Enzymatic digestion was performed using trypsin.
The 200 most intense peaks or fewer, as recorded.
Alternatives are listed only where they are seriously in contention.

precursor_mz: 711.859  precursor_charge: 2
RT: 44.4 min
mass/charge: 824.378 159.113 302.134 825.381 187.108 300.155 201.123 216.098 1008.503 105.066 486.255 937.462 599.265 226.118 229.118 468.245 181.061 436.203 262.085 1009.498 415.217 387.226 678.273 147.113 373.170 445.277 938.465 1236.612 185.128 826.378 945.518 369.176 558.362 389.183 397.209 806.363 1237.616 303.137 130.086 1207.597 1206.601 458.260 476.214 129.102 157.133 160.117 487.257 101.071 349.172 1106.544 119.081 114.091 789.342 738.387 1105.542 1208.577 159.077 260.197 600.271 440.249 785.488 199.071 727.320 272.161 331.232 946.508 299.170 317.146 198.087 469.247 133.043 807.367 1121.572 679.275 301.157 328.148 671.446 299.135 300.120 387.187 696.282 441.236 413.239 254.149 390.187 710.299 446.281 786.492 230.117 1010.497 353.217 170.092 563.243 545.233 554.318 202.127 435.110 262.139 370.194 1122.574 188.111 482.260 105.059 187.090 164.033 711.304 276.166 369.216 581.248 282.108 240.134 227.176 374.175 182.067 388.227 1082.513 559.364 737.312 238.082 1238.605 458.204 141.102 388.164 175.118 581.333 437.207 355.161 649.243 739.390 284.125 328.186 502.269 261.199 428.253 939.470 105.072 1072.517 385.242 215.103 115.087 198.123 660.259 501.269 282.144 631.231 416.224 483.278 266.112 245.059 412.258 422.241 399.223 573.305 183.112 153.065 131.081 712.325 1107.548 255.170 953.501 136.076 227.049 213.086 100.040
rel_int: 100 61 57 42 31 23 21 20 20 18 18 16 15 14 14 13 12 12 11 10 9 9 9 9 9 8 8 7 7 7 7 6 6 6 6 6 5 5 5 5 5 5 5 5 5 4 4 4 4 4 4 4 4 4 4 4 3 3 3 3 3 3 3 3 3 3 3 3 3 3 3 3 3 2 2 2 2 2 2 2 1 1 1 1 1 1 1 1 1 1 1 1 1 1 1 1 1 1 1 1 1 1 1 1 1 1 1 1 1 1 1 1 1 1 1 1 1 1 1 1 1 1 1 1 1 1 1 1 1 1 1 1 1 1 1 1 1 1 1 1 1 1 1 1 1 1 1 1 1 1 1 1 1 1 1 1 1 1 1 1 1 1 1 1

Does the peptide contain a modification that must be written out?
No, none to report.

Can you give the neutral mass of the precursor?
Taking the proton mass 1.00728 off the m/z and then multiplying by 2 gives 1421.703 Da.

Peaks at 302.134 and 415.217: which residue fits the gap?
Delta = 113.083; match: leucine or isoleucine (L/I) (residue mass 113.084).

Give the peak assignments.
147.113 (y1) | 262.139 (y2) | 349.172 (y3) | 436.203 (y4) | 599.265 (y5) | 727.320 (y6) | 824.378 (y7) | 937.462 (y8) | 1008.503 (y9) | 1121.572 (y10) | 1236.612 (y11) | 187.108 (b2) | 302.134 (b3) | 415.217 (b4) | 486.255 (b5) | 129.102 (y1-H2O) | 130.086 (y1-NH3) | 581.248 (y5-H2O) | 355.161 (y6-H2O++) | 806.363 (y7-H2O) | 284.125 (b3-H2O) | 397.209 (b4-H2O) | 468.245 (b5-H2O) | 581.333 (b6-H2O) | 159.113 (a2) | 387.226 (a4) | 458.260 (a5) | 157.133 (int. IA-CO) | 185.128 (int. IA) | 198.123 (int. PQ-CO) | 201.123 (int. DI-CO) | 215.103 (int. VD) | 226.118 (int. PQ) | 229.118 (int. DI) | 300.155 (int. DIA) | 328.186 (int. VDI) | 389.183 (int. PQY) | 399.223 (int. VDIA) | 413.239 (int. DIAI) | 476.214 (int. PQYS) | 502.269 (int. IPQY) | 563.243 (int. PQYSS) | 678.273 (int. PQYSSD) | 101.071 (imm. Q) | 136.076 (imm. Y) | 160.117 (a2 isotope) | 188.111 (b2 isotope) | 202.127 (int. DI-CO isotope) | 301.157 (int. DIA isotope) | 303.137 (b3 isotope) | 388.227 (a4 isotope) | 390.187 (int. PQY isotope) | 416.224 (b4 isotope) | 437.207 (y4 isotope) | 469.247 (b5-H2O isotope) | 487.257 (b5 isotope) | 600.271 (y5 isotope) | 679.275 (int. PQYSSD isotope) | 807.367 (y7-H2O isotope) | 825.381 (y7 isotope) | 826.378 (y7 2nd isotope) | 938.465 (y8 isotope) | 939.470 (y8 2nd isotope) | 1009.498 (y9 isotope) | 1010.497 (y9 2nd isotope) | 1122.574 (y10 isotope) | 1237.616 (y11 isotope)

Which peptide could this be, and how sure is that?
SVDIAIPQYSSDK
Confidence: 0.99

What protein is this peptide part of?
Acetone carboxylase subunit beta (BB406_06760, A0AAE5P038, Helicobacter pylori), residues 512 to 524 (shared; other genes: 23).

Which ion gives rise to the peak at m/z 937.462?
The peak at m/z 937.462 is the ion y8, which here means the last 8 residues (IPQYSSDK), charge 1+.